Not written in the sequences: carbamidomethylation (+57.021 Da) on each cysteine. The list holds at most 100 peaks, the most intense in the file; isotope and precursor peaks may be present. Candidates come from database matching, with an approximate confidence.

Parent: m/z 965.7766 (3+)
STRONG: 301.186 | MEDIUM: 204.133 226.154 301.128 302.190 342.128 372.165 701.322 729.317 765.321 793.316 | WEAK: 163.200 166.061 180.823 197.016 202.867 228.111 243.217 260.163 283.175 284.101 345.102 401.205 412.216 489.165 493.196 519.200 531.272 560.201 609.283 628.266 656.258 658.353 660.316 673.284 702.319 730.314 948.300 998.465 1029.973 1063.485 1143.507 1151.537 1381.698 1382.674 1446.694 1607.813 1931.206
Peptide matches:
1. YHAM[Oxidation]HHPFTSPKPEDM[Oxidation]ALLETEPGK | 90%
Molecular formula: C128H191N33O40S2; Theoretical neutral mass: 2894.3368 Da; Error: -9.9 ppm; Explained intensity: 71%; Backbone bonds with an ion: 9 of 24; Organism: Flavobacterium johnsoniae; Observed mass: 2894.308 Da; Stretches of unproven order: Y1-H2, P7-L19, T21-E22, G24-K25
Assigned peaks: y2 (204.133); internal-PK (226.154); y3-H2O (283.175); b2 (301.128); y3 (301.186); y3 isotope (302.190); internal-PED (342.128); b3 (372.165); y4-H2O (412.216); internal-PEDM[Oxidation] (489.165); internal-HAM[Oxidation]H (493.196); b4 (519.200); y5 (531.272); internal-PEDM[Oxidation]A (560.201); a5 (628.266); b5 (656.258); internal-PFTSPK (658.353); y6 (660.316); internal-PEDM[Oxidation]AL (673.284); b6-CH4SO (729.317); b6-CH4SO isotope (730.314); a6 (765.321); b6 (793.316)

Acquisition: This one is from Flavobacterium johnsoniae UW101. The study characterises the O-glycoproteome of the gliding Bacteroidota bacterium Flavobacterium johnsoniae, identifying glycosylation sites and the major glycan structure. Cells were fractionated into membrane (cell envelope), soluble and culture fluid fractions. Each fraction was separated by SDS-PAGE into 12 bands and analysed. Sample details: strain: UW101; material: soluble fraction; extract: SDS-PAGE gel bands, trypsin digest. Proteins were digested with trypsin. MS/MS acquired on Orbitrap Fusion Lumos.